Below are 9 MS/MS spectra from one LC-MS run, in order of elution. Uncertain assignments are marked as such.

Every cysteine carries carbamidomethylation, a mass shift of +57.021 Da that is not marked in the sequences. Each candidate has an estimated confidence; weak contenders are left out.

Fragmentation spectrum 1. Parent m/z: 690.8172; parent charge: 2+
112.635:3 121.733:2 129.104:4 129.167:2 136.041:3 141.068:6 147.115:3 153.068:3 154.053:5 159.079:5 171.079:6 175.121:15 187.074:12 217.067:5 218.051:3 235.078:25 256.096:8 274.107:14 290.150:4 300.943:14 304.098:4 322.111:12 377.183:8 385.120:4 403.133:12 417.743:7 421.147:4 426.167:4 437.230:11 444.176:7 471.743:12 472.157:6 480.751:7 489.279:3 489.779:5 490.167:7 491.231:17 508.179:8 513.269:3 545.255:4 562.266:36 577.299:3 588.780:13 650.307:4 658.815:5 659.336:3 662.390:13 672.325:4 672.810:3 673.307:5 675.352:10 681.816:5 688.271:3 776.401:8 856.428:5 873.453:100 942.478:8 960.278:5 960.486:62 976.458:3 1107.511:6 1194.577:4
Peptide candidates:
  GESM[+15.9949]SPTLANSDR [99%]
PTMs: oxidation on M4 | Elemental formula: C53H89N17O24S | Theoretical neutral mass: 1379.5987 Da | Residues whose order the peaks leave open: G1-E2
Peak annotations: 873.453 = y8, 960.486 = y9, 562.266 = y5, 235.078 = int SM[+15.9949], 491.231 = y4, 175.121 = y1, 274.107 = b3, 588.780 = y11-H2O²⁺, 403.133 = b4-H2O, 187.074 = b2, 322.111 = int SM[+15.9949]S, 471.743 = y9-H2O²⁺, 437.230 = y8²⁺, 675.352 = y6, 508.179 = b5, 942.478 = y9-H2O, 256.096 = b3-H2O, 776.401 = y7, 377.183 = y3, 444.176 = b5-CH4SO, 480.751 = y9²⁺, 490.167 = b5-H2O, 681.816 = p-H2O²⁺, 217.067 = int SM[+15.9949]-H2O, 159.079 = a2, 856.428 = y8-NH3, 658.815 = p-CH4SO²⁺, 304.098 = int SM[+15.9949]S-H2O, 545.255 = y10-H2O²⁺, 421.147 = b4, 290.150 = y2, 688.271 = b7-H2O

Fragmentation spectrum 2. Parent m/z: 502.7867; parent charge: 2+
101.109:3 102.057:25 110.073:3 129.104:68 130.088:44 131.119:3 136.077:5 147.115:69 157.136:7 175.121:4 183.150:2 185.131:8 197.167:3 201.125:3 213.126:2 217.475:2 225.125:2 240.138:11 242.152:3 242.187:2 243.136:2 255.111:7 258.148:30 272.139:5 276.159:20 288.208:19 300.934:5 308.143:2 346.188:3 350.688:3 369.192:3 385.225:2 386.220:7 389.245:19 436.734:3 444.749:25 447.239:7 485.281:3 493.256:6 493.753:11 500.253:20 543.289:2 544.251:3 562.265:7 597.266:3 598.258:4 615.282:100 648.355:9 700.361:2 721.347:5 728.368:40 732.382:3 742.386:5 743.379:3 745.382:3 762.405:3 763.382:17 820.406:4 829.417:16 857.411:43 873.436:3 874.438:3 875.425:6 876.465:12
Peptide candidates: none found

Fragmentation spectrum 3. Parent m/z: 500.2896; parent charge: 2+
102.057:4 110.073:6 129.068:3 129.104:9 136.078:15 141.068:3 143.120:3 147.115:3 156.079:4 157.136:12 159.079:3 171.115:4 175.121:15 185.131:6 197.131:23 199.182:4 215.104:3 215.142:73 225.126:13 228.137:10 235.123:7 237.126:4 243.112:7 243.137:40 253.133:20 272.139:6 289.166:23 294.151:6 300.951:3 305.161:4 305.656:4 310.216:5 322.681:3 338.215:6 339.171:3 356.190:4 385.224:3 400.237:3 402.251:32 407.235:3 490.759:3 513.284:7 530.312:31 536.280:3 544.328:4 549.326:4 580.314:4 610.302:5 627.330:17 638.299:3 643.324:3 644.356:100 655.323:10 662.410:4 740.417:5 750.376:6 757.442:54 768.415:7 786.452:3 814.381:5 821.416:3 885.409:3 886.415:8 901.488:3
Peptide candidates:
  ELINQLNR [99%]
PTMs: none | Elemental formula: C42H74N14O14 | Theoretical neutral mass: 998.5509 Da | Residues whose order the peaks leave open: E1-L2
Peak annotations: 644.356 = y5, 215.142 = a2, 757.442 = y6, 243.137 = b2, 402.251 = y3, 530.312 = y4, 289.166 = y2, 627.330 = y5-NH3, 175.121 = y1, 225.126 = b2-H2O, 228.137 = int IN, 243.112 = int NQ, 513.284 = y4-NH3, 272.139 = y2-NH3, 338.215 = b3-H2O, 740.417 = y6-NH3, 580.314 = b5-H2O, 102.057 = a1, 385.224 = y3-NH3, 322.681 = y5²⁺

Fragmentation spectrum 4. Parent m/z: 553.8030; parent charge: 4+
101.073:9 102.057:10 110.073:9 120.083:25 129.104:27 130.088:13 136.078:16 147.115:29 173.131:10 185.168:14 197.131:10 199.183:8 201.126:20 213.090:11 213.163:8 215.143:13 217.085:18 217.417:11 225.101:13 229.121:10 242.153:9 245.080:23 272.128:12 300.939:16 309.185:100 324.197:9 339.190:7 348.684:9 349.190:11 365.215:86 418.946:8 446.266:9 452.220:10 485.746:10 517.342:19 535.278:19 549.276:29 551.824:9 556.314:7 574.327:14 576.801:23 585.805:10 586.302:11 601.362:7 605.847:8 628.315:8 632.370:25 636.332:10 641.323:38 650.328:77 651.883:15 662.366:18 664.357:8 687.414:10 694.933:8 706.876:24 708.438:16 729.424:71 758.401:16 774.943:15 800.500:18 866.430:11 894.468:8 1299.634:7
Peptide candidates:
  ILEHQHPDVTELAPDGLSIK [90%]
PTMs: none | Elemental formula: C98H158N26O32 | Theoretical neutral mass: 2211.1535 Da | Residues whose order the peaks leave open: I1-H6, P7-D8, G16-I19
Peak annotations: 365.215 = y7²⁺, 650.328 = b11²⁺, 729.424 = y7, 641.323 = b11-H2O²⁺, 147.115 = y1, 129.104 = y1-H2O, 632.370 = y6, 706.876 = b12²⁺, 576.801 = b10-H2O²⁺, 535.278 = b9²⁺, 517.342 = y5, 758.401 = b6, 130.088 = y1-NH3, 586.302 = b10²⁺+i, 485.746 = b8²⁺, 102.057 = imm. E, 585.805 = b10²⁺, 101.073 = imm. Q, 110.073 = imm. H, 199.183 = a2, 1299.634 = b11

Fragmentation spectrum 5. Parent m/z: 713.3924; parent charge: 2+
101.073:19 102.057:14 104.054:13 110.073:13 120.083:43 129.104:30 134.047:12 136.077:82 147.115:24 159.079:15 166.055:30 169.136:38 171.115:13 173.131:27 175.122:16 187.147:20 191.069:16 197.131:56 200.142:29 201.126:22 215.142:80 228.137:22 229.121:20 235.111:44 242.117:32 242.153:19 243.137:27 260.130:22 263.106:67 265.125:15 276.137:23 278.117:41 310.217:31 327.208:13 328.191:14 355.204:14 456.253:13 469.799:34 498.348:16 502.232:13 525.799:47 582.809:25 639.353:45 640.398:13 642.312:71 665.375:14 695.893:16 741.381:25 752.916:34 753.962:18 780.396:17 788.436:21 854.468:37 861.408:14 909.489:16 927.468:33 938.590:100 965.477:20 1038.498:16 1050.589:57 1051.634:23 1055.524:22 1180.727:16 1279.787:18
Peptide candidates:
  DFLPVIVPCTHK [99%]
PTMs: only the fixed ones | Elemental formula: C66H104N16O17S | Theoretical neutral mass: 1424.7486 Da | Residues whose order the peaks leave open: D1-F2, P4-V5, P8-H11
Peak annotations: 642.312 = y5, 263.106 = b2, 1050.589 = y9, 525.799 = y9²⁺, 235.111 = a2, 120.083 = imm. F, 854.468 = y7, 310.217 = int LPV, 129.104 = y1-H2O, 741.381 = y6, 147.115 = y1, 110.073 = imm. H
Looks chimeric with: EIYNIQVVEIPTNKPIIR, charge 3, m/z 713.75; its peaks: 175.122 = y1, 243.137 = b2, 498.348 = y4, 938.590 = y8, 1180.727 = y10, 1279.787 = y11

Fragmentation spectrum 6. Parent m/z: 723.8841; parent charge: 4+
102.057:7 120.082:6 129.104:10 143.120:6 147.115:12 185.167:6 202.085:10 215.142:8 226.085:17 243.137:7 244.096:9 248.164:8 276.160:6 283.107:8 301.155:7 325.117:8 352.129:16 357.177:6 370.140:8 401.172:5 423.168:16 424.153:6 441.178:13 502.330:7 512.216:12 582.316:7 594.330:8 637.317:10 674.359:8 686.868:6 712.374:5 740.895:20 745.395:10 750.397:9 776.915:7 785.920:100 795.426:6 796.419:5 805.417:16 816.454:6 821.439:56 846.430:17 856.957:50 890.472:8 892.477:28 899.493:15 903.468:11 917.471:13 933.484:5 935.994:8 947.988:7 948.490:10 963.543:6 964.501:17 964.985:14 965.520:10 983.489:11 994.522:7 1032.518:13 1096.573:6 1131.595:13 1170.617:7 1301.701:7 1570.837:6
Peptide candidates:
  VKENDSIIVDGLEGDVIIHPEASDVTK [90%]
PTMs: none | Elemental formula: C125H206N32O46 | Theoretical neutral mass: 2891.4764 Da | Residues whose order the peaks leave open: V1-I8, G14-I17, P20-V25
Peak annotations: 740.895 = y14²⁺, 846.430 = y8, 805.417 = y15²⁺, 899.493 = b8, 147.115 = y1, 983.489 = y9, 129.104 = y1-H2O, 948.490 = y18²⁺+i, 890.472 = y17²⁺, 248.164 = y2, 947.988 = y18²⁺, 102.057 = imm. E, 1170.617 = b11, 1096.573 = y10, 796.419 = y15-H2O²⁺

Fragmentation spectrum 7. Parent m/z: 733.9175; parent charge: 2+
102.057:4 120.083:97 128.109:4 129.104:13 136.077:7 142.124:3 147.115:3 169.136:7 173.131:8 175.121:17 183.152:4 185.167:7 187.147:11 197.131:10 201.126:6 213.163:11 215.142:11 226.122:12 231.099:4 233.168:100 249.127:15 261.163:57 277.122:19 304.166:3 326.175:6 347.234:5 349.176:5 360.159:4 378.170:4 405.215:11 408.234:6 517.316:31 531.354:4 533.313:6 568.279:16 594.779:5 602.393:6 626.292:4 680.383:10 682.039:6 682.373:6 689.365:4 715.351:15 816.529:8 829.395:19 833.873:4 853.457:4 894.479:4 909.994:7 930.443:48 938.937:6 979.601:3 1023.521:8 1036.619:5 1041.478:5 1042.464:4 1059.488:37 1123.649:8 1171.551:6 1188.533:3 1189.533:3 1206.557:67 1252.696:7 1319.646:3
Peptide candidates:
  ITESGYTIAAILSK [90%]
PTMs: none | Elemental formula: C66H111N15O22 | Theoretical neutral mass: 1465.8028 Da | Residues whose order the peaks leave open: I1-T2, T7-I8, A10-I11, L12-S13
Peak annotations: 129.104 = y1-H2O, 187.147 = a2, 215.142 = b2, 197.131 = b2-H2O, 1123.649 = y11, 816.529 = y8, 136.077 = imm. Y, 1252.696 = y12, 326.175 = b3-H2O, 602.393 = y6, 1036.619 = y10, 347.234 = y3, 102.057 = imm. E, 531.354 = y5, 979.601 = y9, 147.115 = y1
Looks chimeric with: FLFETNFYTER, charge 2, m/z 733.86; its peaks: 175.121 = y1, 261.163 = b2, 304.166 = y2, 405.215 = y3, 408.234 = b3, 568.279 = y4, 715.351 = y5, 829.395 = y6, 930.443 = y7, 1059.488 = y8, 1206.557 = y9, 1319.646 = y10

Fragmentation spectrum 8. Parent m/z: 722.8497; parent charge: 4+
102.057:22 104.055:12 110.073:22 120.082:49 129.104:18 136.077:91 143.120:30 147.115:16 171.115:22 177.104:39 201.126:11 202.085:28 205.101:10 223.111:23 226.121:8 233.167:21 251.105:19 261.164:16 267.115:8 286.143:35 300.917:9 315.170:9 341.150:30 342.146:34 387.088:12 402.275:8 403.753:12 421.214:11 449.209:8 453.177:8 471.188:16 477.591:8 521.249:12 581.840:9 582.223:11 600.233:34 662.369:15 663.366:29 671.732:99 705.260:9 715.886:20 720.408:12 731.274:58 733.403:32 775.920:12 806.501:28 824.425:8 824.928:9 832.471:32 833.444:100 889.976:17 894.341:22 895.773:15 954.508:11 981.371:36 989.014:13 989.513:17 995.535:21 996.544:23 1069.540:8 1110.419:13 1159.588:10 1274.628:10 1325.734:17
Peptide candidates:
  LFTDKIIEHIDPQDLESYMEEHGE [90%]
PTMs: none | Elemental formula: C127H190N30O45S | Theoretical neutral mass: 2887.3222 Da | Residues whose order the peaks leave open: L1-F2, T3-D11, P12-Q13, H22-E24
Peak annotations: 833.444 = b14²⁺, 136.077 = imm. Y, 731.274 = y6, 120.082 = imm. F, 981.371 = y8, 600.233 = y5, 342.146 = y3, 341.150 = int DPQ, 663.366 = b11²⁺, 223.111 = int SY-CO, 102.057 = imm. E, 110.073 = imm. H, 894.341 = y7, 233.167 = a2, 251.105 = int SY, 989.513 = b17-NH3²⁺, 889.976 = b15²⁺, 1325.734 = b11, 261.164 = b2, 471.188 = y4, 1110.419 = y9, 989.014 = b17-H2O²⁺, 775.920 = b13²⁺, 104.055 = imm. M, 954.508 = b16²⁺, 582.223 = y5-H2O, 824.928 = b14-NH3²⁺, 226.121 = int PQ, 824.425 = b14-H2O²⁺, 453.177 = y4-H2O
Looks chimeric with: GLDYYVAMEAALK, charge 2, m/z 722.37; its peaks: 147.115 = y1, 171.115 = b2, 286.143 = b3, 402.275 = y4, 449.209 = b4, 733.403 = y7, 832.471 = y8, 995.535 = y9

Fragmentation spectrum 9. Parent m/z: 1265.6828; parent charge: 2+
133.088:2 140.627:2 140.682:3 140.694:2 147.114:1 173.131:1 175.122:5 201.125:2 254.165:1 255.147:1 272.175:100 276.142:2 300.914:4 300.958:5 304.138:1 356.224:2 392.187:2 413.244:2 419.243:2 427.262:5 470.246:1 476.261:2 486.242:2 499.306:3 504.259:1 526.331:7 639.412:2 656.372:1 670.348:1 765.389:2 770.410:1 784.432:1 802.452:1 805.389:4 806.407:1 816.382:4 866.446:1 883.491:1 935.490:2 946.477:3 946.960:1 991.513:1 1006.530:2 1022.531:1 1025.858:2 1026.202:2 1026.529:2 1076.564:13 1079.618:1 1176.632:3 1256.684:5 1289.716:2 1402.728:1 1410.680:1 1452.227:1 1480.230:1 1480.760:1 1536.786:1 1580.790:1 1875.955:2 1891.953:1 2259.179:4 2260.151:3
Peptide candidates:
  EIIAVIPEEFVVDGFSEIRDPR [90%]
PTMs: none | Elemental formula: C115H180N28O36 | Theoretical neutral mass: 2529.3115 Da | Residues whose order the peaks leave open: E1-I3, P7-E9, F10-D13, G14-D20
Peak annotations: 272.175 = y2, 1076.564 = y9, 526.331 = b5, 1256.684 = p-H2O²⁺, 175.122 = y1, 427.262 = b4, 2259.179 = b20, 946.477 = y16²⁺, 639.412 = b6, 356.224 = b3, 1536.786 = y13, 1891.953 = y16, 254.165 = y2-H2O, 255.147 = y2-NH3

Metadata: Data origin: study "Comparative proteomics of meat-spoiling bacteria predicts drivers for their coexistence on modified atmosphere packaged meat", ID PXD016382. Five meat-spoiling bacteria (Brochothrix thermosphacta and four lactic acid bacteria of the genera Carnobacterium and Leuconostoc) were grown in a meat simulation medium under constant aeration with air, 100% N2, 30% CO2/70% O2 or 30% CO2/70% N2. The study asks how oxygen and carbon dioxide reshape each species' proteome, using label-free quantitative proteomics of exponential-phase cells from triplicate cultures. The sample: material: bacterial cells; medium: meat simulation medium; time: exponential growth phase. Proteins were digested with trypsin. Acquisition: HCD on Q Exactive HF-X.